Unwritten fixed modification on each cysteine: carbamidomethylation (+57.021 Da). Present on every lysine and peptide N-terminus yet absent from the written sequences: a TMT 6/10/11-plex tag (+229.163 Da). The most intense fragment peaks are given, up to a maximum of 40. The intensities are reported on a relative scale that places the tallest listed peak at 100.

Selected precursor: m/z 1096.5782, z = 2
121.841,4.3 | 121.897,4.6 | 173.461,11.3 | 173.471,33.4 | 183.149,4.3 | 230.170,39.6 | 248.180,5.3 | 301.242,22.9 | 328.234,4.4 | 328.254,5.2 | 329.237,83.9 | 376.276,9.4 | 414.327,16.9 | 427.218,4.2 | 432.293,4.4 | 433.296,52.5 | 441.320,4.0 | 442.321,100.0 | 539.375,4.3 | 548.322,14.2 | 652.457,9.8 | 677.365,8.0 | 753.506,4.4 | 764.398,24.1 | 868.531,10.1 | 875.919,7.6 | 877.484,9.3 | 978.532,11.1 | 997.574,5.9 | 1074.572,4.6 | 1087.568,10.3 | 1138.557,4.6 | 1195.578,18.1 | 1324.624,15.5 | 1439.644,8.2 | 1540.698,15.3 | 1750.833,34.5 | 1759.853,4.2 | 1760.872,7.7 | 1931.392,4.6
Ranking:
#1 VIPITDEGCTLSEDGK: 0.99
Monoisotopic mass: 2191.1448 Da | Precursor error: -1.3 ppm | Explained intensity: 85% | Bonds covered: 15 of 15 | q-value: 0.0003 | From protein: Putative phosphate metabolism protein (CTHT_0037950, G0S887) | Residues: 840-855 | Precursor neutral mass: 2191.142 Da
Fragment annotation:
121.841,4.3 = ? | 121.897,4.6 = ? | 173.461,11.3 = ? | 173.471,33.4 = ? | 183.149,4.3 = ? | 230.170,39.6 = whole tag | 248.180,5.3 = ? | 301.242,22.9 = a1 | 328.234,4.4 = ? | 328.254,5.2 = ? | 329.237,83.9 = b1 | 376.276,9.4 = y1 | 414.327,16.9 = a2 | 427.218,4.2 = int. PITD | 432.293,4.4 = ? | 433.296,52.5 = y2 | 441.320,4.0 = ? | 442.321,100.0 = b2 | 539.375,4.3 = b3 | 548.322,14.2 = y3 | 652.457,9.8 = b4 | 677.365,8.0 = y4 | 753.506,4.4 = b5 | 764.398,24.1 = y5 | 868.531,10.1 = b6 | 875.919,7.6 = y14^2 | 877.484,9.3 = y6 | 978.532,11.1 = y7 | 997.574,5.9 = b7 | 1074.572,4.6 = ? | 1087.568,10.3 = precursor-H2O^2 | 1138.557,4.6 = y8 | 1195.578,18.1 = y9 | 1324.624,15.5 = y10 | 1439.644,8.2 = y11 | 1540.698,15.3 = y12 | 1750.833,34.5 = y14 | 1759.853,4.2 = b14 | 1760.872,7.7 = ? | 1931.392,4.6 = ?

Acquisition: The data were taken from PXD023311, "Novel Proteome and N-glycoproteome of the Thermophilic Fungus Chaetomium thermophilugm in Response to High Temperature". The analysed material came from Thermochaetoides thermophila. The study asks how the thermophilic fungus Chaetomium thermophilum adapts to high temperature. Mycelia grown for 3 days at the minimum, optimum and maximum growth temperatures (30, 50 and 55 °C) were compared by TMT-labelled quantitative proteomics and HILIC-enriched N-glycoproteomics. The sample: strain: CGMCC 3.17990; material: mycelium; medium: CCM medium; time: 3 days growth; temperature: 30, 50 and 55 °C mixed in one TMT set; fraction: 6. Proteins were digested with trypsin. Fragmentation by HCD; spectra measured on Q Exactive Plus.